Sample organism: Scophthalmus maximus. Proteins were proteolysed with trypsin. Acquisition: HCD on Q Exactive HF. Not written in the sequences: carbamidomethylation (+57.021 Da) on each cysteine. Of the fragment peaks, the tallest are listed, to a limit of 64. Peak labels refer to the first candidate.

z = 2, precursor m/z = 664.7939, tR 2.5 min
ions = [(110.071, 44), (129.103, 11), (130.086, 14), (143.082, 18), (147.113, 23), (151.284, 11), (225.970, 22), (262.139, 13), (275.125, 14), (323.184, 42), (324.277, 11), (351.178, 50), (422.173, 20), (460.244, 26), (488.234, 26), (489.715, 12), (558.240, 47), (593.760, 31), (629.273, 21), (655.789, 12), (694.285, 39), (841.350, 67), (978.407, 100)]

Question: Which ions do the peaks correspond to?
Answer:
110.071: imm H
129.103: y1-18
130.086: y1-17
143.082: b2
147.113: y1
262.139: y2
275.125: HH internal
323.184: a4
351.178: b4
422.173: y3
460.244: a5
488.234: b5
489.715: y8^2
558.240: y9^2
593.760: y10^2
629.273: y11^2
655.789: prec-18^2
694.285: y6
841.350: y7
978.407: y8

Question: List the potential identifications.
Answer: AAAHHFGSQCDK 99%

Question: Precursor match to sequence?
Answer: Referenced to the computed m/z of 664.7937, the error is +0.4 ppm.